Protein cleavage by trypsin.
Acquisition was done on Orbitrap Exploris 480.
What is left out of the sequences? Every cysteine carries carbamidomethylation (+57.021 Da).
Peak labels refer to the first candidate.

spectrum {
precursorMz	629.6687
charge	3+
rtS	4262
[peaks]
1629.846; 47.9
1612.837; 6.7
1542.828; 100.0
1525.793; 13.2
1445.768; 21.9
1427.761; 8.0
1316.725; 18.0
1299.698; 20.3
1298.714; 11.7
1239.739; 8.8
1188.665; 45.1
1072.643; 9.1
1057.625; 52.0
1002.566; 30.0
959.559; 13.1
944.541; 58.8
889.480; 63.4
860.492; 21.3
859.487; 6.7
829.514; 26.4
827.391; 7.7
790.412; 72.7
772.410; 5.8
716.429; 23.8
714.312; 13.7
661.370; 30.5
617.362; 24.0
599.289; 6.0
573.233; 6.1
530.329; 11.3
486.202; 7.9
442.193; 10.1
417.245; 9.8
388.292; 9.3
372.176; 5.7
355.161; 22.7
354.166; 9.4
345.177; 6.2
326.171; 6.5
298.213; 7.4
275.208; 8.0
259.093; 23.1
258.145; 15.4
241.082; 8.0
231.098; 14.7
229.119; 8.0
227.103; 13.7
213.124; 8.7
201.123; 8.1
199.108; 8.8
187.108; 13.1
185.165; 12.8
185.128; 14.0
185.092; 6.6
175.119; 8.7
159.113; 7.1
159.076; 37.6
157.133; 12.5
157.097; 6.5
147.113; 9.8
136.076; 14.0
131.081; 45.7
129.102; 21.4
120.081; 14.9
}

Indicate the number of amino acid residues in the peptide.
Number of residues: 17.

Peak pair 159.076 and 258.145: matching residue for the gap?
The residue mass of valine (V) is 99.068, which matches the gap of 99.069.

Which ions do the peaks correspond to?
* 147.113 = y_1
* 275.208 = y_2
* 388.292 = y_3
* 617.362 = y_5
* 716.429 = y_6
* 829.514 = y_7
* 944.541 = y_8
* 1057.625 = y_9
* 1188.665 = y_10
* 1316.725 = y_11
* 1445.768 = y_12
* 1542.828 = y_13
* 1629.846 = y_14
* 159.076 = b_2
* 258.145 = b_3
* 345.177 = b_4
* 129.102 = y_1-H2O
* 1298.714 = y_11-H2O
* 1299.698 = y_11-NH3
* 1427.761 = y_12-H2O
* 1525.793 = y_13-NH3
* 1612.837 = y_14-NH3
* 131.081 = a_2
* 157.097 = SP-CO internal
* 159.113 = VS-CO internal
* 185.092 = SP internal
* 187.108 = VS internal
* 199.108 = PE-CO internal
* 201.123 = LD-CO internal
* 227.103 = PE internal
* 229.119 = LD internal
* 355.161 = PEQ internal
* 442.193 = SPEQ internal
* 486.202 = PEQM internal
* 599.289 = PEQML internal
* 714.312 = PEQMLD internal

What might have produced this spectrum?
{"SAVSPEQMLDLVNDLKK": "almost certain, 99%"}

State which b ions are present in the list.
b2, b3 and b4.